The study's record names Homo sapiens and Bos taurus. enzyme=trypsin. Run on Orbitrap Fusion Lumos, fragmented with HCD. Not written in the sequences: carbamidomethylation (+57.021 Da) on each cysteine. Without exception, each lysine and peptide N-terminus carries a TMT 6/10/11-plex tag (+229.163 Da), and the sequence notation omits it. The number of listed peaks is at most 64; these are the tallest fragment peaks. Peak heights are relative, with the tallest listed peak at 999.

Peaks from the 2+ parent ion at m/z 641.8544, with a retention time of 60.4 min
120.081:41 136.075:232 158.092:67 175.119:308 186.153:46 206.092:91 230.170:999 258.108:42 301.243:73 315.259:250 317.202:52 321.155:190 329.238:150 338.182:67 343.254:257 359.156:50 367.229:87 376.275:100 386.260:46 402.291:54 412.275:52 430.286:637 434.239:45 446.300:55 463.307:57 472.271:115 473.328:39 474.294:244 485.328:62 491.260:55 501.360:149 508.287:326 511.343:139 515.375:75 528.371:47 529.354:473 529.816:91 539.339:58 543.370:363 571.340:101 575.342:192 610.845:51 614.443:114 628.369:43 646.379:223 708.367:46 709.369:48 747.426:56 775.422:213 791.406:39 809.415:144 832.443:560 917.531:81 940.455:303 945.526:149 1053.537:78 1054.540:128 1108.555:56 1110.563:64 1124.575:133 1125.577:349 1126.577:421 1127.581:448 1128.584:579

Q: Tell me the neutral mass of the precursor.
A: Neutral mass: 1281.694 Da; formula: (m/z − 1.00728) × 2.

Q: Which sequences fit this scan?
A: {"IMTAEGLYR": "99%"}

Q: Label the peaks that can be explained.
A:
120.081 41 ?
136.075 232 Y immonium
158.092 67 y1-NH3
175.119 308 y1
186.153 46 ?
206.092 91 ?
230.170 999 intact tag
258.108 42 int. AEG
301.243 73 ?
315.259 250 a1
317.202 52 ?
321.155 190 y2-NH3
329.238 150 ?
338.182 67 y2
343.254 257 b1
359.156 50 int. TAEG
367.229 87 ?
376.275 100 ?
386.260 46 ?
402.291 54 ?
412.275 52 ?
430.286 637 ?
434.239 45 y3-NH3
446.300 55 a2
463.307 57 ?
472.271 115 ?
473.328 39 ?
474.294 244 b2
485.328 62 ?
491.260 55 y4-NH3
501.360 149 ?
508.287 326 y4
511.343 139 ?
515.375 75 ?
528.371 47 ?
529.354 473 ?
529.816 91 ?
539.339 58 ?
543.370 363 ?
571.340 101 ?
575.342 192 b3
610.845 51 ?
614.443 114 ?
628.369 43 b4-H2O
646.379 223 b4
708.367 46 y6
709.369 48 ?
747.426 56 a5
775.422 213 b5
791.406 39 y7-H2O
809.415 144 y7
832.443 560 b6
917.531 81 a7
940.455 303 y8
945.526 149 b7
1053.537 78 ?
1054.540 128 ?
1108.555 56 ?
1110.563 64 ?
1124.575 133 ?
1125.577 349 ?
1126.577 421 ?
1127.581 448 ?
1128.584 579 ?

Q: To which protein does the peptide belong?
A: Proto-oncogene vav (VAV1, P15498, Homo sapiens), residues 720 to 728; number of other genes with the same peptide: 1.

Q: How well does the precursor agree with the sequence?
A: The deviation from the calculated m/z of 641.8550 is -0.9 ppm.

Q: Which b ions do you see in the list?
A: b1, b2, b3, b4, b5, b6 and b7.

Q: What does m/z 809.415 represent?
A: m/z 809.415 is due to y7, that is, the last 7 residues (TAEGLYR), charge 1+.